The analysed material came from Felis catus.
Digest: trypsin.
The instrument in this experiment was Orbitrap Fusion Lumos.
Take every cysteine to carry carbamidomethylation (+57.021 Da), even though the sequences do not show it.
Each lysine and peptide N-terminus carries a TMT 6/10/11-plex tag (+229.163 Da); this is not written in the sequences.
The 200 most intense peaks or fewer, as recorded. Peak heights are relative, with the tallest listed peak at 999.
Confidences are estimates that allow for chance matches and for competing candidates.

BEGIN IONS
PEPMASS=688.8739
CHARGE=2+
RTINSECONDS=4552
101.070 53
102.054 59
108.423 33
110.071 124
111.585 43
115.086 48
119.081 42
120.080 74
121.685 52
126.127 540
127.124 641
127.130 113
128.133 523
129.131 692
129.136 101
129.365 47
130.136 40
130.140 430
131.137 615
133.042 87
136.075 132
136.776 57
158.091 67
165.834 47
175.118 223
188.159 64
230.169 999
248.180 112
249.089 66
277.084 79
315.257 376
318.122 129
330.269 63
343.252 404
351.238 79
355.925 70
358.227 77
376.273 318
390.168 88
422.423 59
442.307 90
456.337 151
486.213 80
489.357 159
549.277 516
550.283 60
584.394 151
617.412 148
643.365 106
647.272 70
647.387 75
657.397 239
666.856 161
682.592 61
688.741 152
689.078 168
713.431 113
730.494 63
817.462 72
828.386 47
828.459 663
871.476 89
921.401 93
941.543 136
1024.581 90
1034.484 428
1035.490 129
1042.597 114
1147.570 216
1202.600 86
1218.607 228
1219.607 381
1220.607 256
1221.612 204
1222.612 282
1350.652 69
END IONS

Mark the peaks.
175.118 = y1 | 549.277 = y4 | 921.401 = y7 | 1034.484 = y8 | 343.252 = b1 | 456.337 = b2 | 584.394 = b3 | 713.431 = b4 | 828.459 = b5 | 941.543 = b6 | 1042.597 = b7 | 158.091 = y1-17 | 318.122 = y2-17 | 647.272 = y5-17 | 1024.581 = b7-18 | 315.257 = a1 | 486.213 = LQED internal | 101.070 = imm Q | 102.054 = imm E | 133.042 = imm C(cam) | 230.169 = whole tag | 126.127 = reporter ion | 127.124 = reporter ion | 127.130 = reporter ion | 128.133 = reporter ion | 129.131 = reporter ion | 129.136 = reporter ion | 130.136 = reporter ion | 130.140 = reporter ion | 131.137 = reporter ion | 550.283 = y4 13C | 1035.490 = y8 13C

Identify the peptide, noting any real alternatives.
ILQEDLTCR
Confidence: confident